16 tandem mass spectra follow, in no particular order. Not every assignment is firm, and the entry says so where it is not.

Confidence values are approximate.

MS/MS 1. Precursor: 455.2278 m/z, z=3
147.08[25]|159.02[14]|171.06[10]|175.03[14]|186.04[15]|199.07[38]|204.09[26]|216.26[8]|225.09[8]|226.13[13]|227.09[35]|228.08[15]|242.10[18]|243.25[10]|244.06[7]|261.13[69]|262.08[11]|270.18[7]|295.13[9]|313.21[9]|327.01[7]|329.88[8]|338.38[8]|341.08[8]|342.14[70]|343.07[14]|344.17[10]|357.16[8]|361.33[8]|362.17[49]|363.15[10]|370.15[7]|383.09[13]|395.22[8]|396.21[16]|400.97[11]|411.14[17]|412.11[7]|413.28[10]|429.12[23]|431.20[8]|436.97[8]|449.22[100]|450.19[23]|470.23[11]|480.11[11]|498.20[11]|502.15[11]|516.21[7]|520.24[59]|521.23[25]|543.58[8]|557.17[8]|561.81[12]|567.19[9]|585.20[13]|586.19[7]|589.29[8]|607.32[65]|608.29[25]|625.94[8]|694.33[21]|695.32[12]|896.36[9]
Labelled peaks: y1 +K (147.08), y2 +G (204.09), y3 +G (261.13), y4 +T (362.17), y5 +S (449.22), y6 +A (520.24), y7 +S (607.32), y8 +S (694.33), y10 +N[Deamidated]S (896.36), y12++ +PE (561.81), y13++ +K (625.94), b2 +IK (242.10), y5-H2O (431.20), y7-H2O (589.29), b7-H2O++ (370.15), b10++ or y6-H2O (502.15), y4 M+1 (363.15), y5 M+1 (450.19), y6 M+1 (521.23), y7 M+1 (608.29), y8 M+1 (695.32)
Call: IKPEN[Deamidated]SSSASTGGK
Confidence in the match: 95%
Explained intensity: 51%

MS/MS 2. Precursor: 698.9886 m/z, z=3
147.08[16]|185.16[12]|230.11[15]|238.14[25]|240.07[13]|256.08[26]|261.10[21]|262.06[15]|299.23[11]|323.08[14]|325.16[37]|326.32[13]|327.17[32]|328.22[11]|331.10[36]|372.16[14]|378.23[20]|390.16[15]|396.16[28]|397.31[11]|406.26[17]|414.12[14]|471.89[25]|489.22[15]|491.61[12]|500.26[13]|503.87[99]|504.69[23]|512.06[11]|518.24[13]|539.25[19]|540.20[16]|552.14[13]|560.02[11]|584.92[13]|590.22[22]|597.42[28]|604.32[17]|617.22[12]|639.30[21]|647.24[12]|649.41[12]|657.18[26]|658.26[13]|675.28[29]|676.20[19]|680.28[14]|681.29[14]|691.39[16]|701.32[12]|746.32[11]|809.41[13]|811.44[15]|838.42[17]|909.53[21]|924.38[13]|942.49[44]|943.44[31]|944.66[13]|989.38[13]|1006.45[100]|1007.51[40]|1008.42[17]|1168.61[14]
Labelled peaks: y1 +K (147.08), y2 +N (261.10), y3 +E (390.16), y4 +V (489.22), y5 +T (590.22), y6 +T (691.39), y7 +M[Oxidation] (838.42), y8 +A (909.53), y9 +P (1006.45), y9++ (503.87), y10++ +A (539.25), y15++ (746.32), b6 (604.32), b7 +A (675.28), y3-H2O (372.16), b3-H2O (331.10), b11-H2O++ (500.26), a7 (647.24), y9 M+1 (1007.51)
Call: STC[Carbamidomethyl]PSAAPSASAPAM[Oxidation]TTVENK at M+1
Confidence in the match: 99%
Explained intensity: 40%

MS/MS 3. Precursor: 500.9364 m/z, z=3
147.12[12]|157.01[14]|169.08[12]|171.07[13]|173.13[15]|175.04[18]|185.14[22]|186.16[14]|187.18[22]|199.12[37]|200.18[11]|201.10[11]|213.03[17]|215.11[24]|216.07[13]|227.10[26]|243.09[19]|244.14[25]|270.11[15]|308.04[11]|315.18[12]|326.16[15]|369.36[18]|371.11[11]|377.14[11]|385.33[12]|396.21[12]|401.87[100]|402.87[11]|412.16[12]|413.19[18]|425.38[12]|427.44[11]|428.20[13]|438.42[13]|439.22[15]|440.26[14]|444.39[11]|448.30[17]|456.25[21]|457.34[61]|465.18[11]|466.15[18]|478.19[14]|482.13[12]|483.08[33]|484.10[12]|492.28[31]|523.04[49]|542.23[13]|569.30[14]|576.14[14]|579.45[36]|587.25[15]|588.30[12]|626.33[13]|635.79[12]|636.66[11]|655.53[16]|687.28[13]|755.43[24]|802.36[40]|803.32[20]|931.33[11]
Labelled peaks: y1 +R (175.04), y4 +N[Deamidated]AS (448.30), y7 +PEK (802.36), y7++ (401.87), y8 +E (931.33), y8++ (466.15), y9++ +I (523.04), y10++ +I (579.45), y11++ +L (635.79), b4 (457.34), y2-H2O (244.14), y3-H2O (315.18), b2-H2O (213.03), b3-H2O (326.16), b4-H2O (439.22), y5 or b10-H2O++ (576.14), y7 M+1 (803.32)
Call: ETLIIEPEKN[Deamidated]ASR
Confidence in the match: 98%
Explained intensity: 39%

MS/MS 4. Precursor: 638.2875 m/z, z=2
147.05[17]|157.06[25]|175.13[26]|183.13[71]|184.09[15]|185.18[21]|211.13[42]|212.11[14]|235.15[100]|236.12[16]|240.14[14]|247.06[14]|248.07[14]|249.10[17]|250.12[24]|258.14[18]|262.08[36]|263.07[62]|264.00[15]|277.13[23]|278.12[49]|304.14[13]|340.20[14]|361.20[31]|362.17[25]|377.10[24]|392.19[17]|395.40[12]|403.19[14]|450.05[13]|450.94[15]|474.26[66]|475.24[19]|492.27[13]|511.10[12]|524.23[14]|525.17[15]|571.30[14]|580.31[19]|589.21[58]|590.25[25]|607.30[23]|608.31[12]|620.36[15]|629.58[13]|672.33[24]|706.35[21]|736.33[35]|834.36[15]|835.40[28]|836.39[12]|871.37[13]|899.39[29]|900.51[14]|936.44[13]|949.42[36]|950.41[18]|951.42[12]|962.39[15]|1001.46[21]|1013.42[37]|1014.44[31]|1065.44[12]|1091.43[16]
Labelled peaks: y1 +R (175.13), y2 +E (304.14), y3 +V (403.19), y4 +A (474.26), y5 +N[Deamidated] (589.21), y6 +M[Oxidation] (736.33), y7 +Y (899.39), y8 +N (1013.42), b2 +VY (263.07), b3 +N (377.10), y1-H2O (157.06), y5-H2O (571.30), a2 (235.15), y4 M+1 (475.24), y5 M+1 (590.25), y7 M+1 (900.51)
Call: VYNYM[Oxidation]N[Deamidated]AVER
Confidence in the match: 98%
Explained intensity: 37%

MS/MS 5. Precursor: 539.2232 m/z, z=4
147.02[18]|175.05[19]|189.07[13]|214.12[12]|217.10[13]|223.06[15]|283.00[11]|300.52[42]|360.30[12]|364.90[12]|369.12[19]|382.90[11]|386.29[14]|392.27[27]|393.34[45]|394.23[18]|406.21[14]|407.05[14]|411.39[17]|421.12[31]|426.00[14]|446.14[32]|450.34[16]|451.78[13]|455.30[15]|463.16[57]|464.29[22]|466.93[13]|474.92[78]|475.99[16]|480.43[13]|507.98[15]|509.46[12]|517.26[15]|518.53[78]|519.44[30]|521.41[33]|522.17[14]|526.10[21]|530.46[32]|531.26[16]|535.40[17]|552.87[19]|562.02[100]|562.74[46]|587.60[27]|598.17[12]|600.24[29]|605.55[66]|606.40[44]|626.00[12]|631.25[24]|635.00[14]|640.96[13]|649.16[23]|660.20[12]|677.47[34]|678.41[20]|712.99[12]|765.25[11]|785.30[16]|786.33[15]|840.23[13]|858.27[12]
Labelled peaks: y1 +R (175.05), y4 +SGS (406.21), y5 +G (463.16), y6 +H (600.24), y11++ (562.02), y12++ +S (605.55), y13++ +S (649.16), b2 +SE (217.10), b9-NH3 (840.23), a2 (189.07), y5 M+1 (464.29)
Call: SEQHGSSSGSSSSYGQ[Deamidated]HGSGSR
Confidence in the match: 55%
Could also be: SEQ[Deamidated]HGSSSGSSSSYGQHGSGSR (25%)
Too few site-determining ions to place the modification firmly.

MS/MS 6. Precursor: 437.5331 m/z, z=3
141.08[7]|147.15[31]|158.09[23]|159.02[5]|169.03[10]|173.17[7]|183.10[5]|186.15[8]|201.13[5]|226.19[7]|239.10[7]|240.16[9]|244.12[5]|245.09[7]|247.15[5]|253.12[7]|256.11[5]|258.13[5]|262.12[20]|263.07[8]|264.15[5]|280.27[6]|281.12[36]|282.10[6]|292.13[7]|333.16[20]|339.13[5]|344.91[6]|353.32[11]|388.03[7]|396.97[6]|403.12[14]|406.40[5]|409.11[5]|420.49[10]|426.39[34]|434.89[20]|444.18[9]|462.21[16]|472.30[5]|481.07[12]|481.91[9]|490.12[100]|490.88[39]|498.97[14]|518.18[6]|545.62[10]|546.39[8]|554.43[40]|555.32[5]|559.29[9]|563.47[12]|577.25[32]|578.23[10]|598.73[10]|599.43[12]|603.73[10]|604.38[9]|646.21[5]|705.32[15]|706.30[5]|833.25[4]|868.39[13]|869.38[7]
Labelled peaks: y1 +K (147.15), y2 +D (262.12), y3 +A (333.16), y4 +Q[Deamidated] (462.21), y5 +D (577.25), y6 +K (705.32), y6++ (353.32), y7 +Y (868.39), y7++ (434.89), y8++ +Q (498.97), y9++ +E (563.47), y10++ +A (598.73), b2 +NA (186.15), b8++ (490.12), y2-H2O (244.12), y2-NH3 (245.09), y4-H2O (444.18), y9-H2O++ (554.43), b2-NH3 (169.03), a2 (158.09), y5 M+1 (578.23), y6 M+1 (706.30), y7 M+1 (869.38)
Call: NAEQYKDQ[Deamidated]ADK
Confidence in the match: 99%
Explained intensity: 54%

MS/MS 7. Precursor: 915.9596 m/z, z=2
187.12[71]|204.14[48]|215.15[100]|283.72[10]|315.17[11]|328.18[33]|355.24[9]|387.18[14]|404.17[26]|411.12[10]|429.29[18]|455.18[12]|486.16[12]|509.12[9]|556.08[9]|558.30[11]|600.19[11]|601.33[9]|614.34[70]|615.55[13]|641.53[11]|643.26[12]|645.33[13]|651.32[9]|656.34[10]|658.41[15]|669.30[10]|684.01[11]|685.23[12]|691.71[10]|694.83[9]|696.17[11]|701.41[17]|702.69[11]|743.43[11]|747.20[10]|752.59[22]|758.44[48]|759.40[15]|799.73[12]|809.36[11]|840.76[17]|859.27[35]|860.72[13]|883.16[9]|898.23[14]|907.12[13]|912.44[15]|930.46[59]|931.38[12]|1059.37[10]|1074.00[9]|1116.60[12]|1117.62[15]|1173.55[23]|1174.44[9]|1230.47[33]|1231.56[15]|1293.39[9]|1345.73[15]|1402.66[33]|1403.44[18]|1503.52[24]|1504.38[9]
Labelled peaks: y2 +GK (204.14), y4 +AQ[Deamidated] (404.17), y6 +PL (614.34), y7 +S (701.41), y8 +G (758.44), y9 +T (859.27), y10 +A (930.46), y12 +GE (1116.60), y13 +G (1173.55), y14 +G (1230.47), y15 +D (1345.73), y16 +G (1402.66), y17++ +T (752.59), b2 +TL (215.15), b3 +L (328.18), b4 +T (429.29), b5 +G (486.16), b6 +D (601.33), b7 +G (658.41), y3-H2O (315.17), y4-NH3 (387.18), y10-H2O (912.44), a2 (187.12), p-H2O++ (907.12), y8 M+1 (759.40), y10 M+1 (931.38), y13 M+1 (1174.44), y14 M+1 (1231.56)
Call: TLLTGDGGGEATGSPLAQ[Deamidated]GK
Confidence in the match: 98%
Explained intensity: 66%

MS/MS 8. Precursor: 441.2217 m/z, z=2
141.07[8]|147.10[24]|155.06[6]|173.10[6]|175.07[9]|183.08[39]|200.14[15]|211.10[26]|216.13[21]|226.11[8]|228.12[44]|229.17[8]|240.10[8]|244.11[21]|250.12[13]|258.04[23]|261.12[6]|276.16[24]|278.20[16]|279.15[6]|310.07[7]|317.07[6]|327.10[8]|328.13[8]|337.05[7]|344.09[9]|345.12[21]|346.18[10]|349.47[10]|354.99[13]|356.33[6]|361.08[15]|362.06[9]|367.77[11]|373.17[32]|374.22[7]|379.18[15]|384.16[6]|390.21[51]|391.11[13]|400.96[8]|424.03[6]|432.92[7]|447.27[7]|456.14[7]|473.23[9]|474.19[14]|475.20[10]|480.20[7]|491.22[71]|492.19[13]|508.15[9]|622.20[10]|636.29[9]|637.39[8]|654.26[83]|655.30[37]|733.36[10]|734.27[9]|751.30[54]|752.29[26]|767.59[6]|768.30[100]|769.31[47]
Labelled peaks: y1 +K (147.10), y2 +E (276.16), y3 +N (390.21), y4 +T (491.22), y5 +Y (654.26), y6 +N (768.30), b2 +IN (228.12), y4-H2O (473.23), y5-H2O (636.29), y6-NH3 (751.30), b2-NH3 (211.10), b3-H2O (373.17), a2 (200.14), b4-H2O or y4-NH3 (474.19), y5 M+1 (655.30), y6-NH3 M+1 (752.29), y6 M+1 (769.31)
Call: INYTNEK
Confidence in the match: 99%
Explained intensity: 57%
Specificity: one end was not made by the enzyme

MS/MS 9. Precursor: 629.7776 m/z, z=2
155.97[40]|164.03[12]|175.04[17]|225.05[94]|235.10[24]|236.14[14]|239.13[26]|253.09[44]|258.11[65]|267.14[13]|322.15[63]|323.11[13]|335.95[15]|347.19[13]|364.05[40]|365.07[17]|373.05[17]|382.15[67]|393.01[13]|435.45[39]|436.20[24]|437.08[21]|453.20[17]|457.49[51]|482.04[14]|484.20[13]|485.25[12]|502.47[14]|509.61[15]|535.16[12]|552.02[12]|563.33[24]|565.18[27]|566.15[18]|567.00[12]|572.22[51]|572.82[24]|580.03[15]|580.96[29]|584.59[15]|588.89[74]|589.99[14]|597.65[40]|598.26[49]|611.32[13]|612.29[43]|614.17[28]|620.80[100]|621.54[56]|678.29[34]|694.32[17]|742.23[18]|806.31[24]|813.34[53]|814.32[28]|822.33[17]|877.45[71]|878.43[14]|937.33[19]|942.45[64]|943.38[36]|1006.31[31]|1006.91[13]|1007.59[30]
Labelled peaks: y1 +R (175.04), y2 +M[Oxidation] (322.15), y4 +QD (565.18), y5 +I (678.29), y6 +Q (806.31), y7 +A (877.45), y8 +E (1006.31), y9++ +H (572.22), b2 +N[Deamidated]H (253.09), b3 +E (382.15), b4 +A (453.20), b6 +QI (694.32), b7 +Q (822.33), b8 +D (937.33), b2-H2O (235.10), b3-H2O (364.05), a2 (225.05), p-H2O++ (620.80), y7 M+1 (878.43)
Call: N[Deamidated]HEAQIQDM[Oxidation]R
Confidence in the match: 99%
Explained intensity: 39%

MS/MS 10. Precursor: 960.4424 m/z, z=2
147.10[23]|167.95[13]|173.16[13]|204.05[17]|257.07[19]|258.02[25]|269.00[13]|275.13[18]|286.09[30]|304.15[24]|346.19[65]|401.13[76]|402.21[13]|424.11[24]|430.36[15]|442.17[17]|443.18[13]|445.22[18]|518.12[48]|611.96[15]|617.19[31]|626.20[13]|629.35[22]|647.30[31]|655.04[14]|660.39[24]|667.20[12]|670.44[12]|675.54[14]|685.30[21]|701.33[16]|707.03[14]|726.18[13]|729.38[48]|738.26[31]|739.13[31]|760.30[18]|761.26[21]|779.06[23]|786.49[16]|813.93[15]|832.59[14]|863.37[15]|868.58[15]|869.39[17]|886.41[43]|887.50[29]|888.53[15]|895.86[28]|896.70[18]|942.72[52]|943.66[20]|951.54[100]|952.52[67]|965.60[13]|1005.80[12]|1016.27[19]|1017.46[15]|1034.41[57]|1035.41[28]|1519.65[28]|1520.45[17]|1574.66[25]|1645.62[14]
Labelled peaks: y1 +K (147.10), y2 +Q (275.13), y3 +A (346.19), y4 +V (445.22), y6 +NT (660.39), y8 +PE (886.41), y9 +M (1017.46), y14 (1519.65), y14++ (760.30), y16++ +RN[Deamidated] (895.86), b2 +ER (286.09), b3 +N[Deamidated] (401.13), b5 +TD (617.19), b9 (1034.41), b13++ (738.26), b14 +V (1574.66), b15 +A (1645.62), y2-H2O (257.07), y8-NH3 (869.39), b2-NH3 (269.00), y2-NH3 or a2 (258.02), p-H2O++ (951.54), b3 M+1 (402.21), y8 M+1 (887.50), b9 M+1 (1035.41), y14 M+1 (1520.45)
Call: ERN[Deamidated]TDQASMPENTVAQK
Confidence in the match: 95%
Explained intensity: 50%

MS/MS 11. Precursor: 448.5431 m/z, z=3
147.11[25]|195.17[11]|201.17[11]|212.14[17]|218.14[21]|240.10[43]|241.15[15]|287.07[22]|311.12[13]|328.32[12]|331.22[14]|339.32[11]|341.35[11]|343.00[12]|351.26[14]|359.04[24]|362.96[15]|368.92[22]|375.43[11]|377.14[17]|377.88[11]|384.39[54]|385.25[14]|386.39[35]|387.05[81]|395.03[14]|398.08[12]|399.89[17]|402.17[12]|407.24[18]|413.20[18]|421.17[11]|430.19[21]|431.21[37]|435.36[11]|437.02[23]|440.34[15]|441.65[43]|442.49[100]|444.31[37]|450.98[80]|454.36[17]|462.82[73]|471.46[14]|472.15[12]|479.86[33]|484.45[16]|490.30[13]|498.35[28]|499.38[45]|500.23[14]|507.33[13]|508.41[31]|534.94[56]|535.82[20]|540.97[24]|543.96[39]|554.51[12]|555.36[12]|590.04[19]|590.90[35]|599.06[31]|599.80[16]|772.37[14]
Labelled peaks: none made
Call: no confident match

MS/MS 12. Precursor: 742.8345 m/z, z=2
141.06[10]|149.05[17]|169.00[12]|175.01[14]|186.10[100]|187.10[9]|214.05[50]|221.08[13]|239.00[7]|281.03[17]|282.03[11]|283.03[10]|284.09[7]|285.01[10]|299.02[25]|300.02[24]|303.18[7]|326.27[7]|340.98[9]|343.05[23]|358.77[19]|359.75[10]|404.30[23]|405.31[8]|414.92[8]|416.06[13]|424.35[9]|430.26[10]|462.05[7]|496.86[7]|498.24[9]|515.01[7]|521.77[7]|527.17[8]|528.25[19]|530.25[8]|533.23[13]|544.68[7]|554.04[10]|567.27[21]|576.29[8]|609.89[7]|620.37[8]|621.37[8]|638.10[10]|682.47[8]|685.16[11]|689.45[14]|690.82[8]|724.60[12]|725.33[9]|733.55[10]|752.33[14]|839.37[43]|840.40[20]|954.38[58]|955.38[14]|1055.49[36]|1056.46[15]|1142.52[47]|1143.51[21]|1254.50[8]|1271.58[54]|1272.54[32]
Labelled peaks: y1 +R (175.01), y2 +Q (303.18), y3 +T (404.30), y4 +Y (567.27), y6 +NA (752.33), y7 +S (839.37), y8 +N[Deamidated] (954.38), y9 +T (1055.49), y9++ (528.25), y10 +S (1142.52), y11 +E (1271.58), b2 +NV (214.05), b3 +E (343.05), b4 +S (430.26), y5-H2O (620.37), y11-NH3 (1254.50), b3-NH3 (326.27), a2 (186.10), y3 M+1 (405.31), y7 M+1 (840.40), y8 M+1 (955.38), y9 M+1 (1056.46), y10 M+1 (1143.51), y11 M+1 (1272.54)
Call: NVESTN[Deamidated]SNAYTQR
Confidence in the match: 95%
Explained intensity: 60%

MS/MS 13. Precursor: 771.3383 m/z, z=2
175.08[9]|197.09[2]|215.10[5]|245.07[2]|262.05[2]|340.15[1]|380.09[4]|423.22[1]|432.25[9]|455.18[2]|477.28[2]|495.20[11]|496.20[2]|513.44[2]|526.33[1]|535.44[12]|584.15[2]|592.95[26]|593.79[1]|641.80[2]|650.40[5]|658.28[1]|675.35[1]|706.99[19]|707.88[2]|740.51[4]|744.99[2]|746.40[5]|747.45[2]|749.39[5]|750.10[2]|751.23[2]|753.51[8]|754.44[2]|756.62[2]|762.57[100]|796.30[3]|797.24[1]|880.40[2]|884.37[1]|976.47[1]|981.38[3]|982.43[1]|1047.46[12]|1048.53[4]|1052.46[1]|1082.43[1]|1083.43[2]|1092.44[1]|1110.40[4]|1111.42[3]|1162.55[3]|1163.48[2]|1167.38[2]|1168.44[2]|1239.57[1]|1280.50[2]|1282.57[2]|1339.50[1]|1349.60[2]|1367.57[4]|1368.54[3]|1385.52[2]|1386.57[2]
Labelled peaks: none made
Call: no reliable match

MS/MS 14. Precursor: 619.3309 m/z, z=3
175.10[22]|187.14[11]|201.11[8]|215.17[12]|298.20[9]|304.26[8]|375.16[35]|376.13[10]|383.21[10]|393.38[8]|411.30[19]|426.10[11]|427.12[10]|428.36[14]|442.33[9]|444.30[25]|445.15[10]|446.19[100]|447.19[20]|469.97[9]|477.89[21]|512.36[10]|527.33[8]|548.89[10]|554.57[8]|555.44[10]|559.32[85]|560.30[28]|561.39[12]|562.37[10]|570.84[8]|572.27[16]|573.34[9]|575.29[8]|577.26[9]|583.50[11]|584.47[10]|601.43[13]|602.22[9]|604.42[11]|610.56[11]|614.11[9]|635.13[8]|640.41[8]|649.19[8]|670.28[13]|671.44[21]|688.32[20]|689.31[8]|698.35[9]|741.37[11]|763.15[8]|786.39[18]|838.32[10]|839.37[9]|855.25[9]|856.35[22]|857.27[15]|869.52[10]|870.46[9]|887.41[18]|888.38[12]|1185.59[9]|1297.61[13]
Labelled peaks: y1 +R (175.10), y2 +E (304.26), y3 +A (375.16), y4 +A (446.19), y5 +L (559.32), y6 +E (688.32), y8 +N[Ammonia-loss]A (856.35), y11 +DTL (1185.59), b5 (572.27), b6 +V (671.44), b7 +D (786.39), b8 +T (887.41), b12 (1297.61), b12++ (649.19), y6-H2O (670.28), y8-H2O (838.32), b12-H2O++ (640.41), b4 or b8++ (444.30), b14++ or y7-H2O (741.37), y3 M+1 (376.13), y4 M+1 (447.19), y5 M+1 (560.30), y6 M+1 (689.31), y8 M+1 (857.27), b8 M+1 (888.38)
Call: KTTLQVDTLN[Ammonia-loss]AELAAER
Confidence in the match: 75%

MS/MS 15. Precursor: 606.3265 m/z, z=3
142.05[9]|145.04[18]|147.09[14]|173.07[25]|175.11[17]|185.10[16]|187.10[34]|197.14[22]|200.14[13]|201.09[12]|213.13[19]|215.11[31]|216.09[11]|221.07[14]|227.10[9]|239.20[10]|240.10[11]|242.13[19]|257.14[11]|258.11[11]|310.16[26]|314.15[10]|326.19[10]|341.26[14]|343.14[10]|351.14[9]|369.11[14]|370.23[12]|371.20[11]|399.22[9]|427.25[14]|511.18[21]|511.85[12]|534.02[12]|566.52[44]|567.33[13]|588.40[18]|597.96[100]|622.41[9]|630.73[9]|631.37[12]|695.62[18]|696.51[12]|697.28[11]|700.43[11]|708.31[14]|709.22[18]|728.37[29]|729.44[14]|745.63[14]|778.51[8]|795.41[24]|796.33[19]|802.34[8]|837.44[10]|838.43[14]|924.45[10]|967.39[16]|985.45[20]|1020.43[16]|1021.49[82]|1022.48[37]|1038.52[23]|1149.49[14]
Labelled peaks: y1 +R (175.11), y3 +GH (369.11), y3++ (185.10), y6++ +GPQ (326.19), y7 +G (708.31), y8 +S (795.41), y9 +Q[Deamidated] (924.45), y10 +P (1021.49), y10++ (511.18), y11 +Q (1149.49), y14++ +VLQ (745.63), b2 +IT (215.11), b4 +LV (427.25), y3-H2O (351.14), b2-H2O (197.14), b3-H2O (310.16), b7-H2O (778.51), a2 (187.10), y10 M+1 (1022.48)
Call: ITLVLQQPQ[Deamidated]SGGPQGHR
Confidence in the match: 85%
Could also be: ITLVLQQPQSGGPQ[Deamidated]GHR (10%)
Too few site-determining ions to place the modification firmly.
Explained intensity: 36%

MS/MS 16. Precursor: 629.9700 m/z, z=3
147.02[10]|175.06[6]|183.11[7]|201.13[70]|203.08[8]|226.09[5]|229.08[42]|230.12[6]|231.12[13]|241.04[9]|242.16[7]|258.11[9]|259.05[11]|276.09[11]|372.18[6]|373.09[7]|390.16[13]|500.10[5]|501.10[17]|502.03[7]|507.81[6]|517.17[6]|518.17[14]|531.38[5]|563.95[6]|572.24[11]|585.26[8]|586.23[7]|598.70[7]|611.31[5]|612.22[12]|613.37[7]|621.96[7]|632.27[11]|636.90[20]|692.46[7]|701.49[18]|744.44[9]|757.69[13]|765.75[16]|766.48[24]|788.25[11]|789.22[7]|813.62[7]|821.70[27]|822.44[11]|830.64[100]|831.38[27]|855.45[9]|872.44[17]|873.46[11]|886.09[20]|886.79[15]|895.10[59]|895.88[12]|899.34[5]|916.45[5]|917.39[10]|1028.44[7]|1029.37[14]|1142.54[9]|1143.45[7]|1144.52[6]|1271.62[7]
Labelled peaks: y1 +K (147.02), y2 +E (276.09), y3 +N (390.16), y4 +Q (518.17), y6 +IL (744.44), y7 +Q (872.44), y9++ +RN[Deamidated] (572.24), y10++ +E (636.90), y11++ +E (701.49), y12++ +E (765.75), y13++ +E (830.64), y14++ +E (895.10), b2 +VE (229.08), y2-H2O (258.11), y2-NH3 (259.05), y3-H2O (372.18), y4-NH3 (501.10), y7-NH3 (855.45), y11-H2O++ (692.46), y14-H2O++ (886.09), a2 (201.13), y4-NH3 M+1 (502.03), y7 M+1 (873.46)
Call: VEEEEERN[Deamidated]QILQNEK
Confidence in the match: 55%
Could also be: VEEEEERNQ[Deamidated]ILQNEK (45%)
Too few site-determining ions to place the modification firmly.

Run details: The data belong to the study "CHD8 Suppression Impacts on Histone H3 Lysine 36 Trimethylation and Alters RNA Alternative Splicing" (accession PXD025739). Sample origin: Homo sapiens. Conditions of this sample: strain: iPSC-derived neural progenitor line GM8330-8; material: nuclear fraction; treatment: CHD8 immunoprecipitation (antibody NB100-60417, N-terminal); extract: co-immunoprecipitate, in-gel trypsin digest. Peptides were generated by digestion with trypsin. The measurements used Orbitrap Fusion as the mass spectrometer and HCD for fragmentation. Fragments were measured at unit resolution, so match them within 0.5 m/z.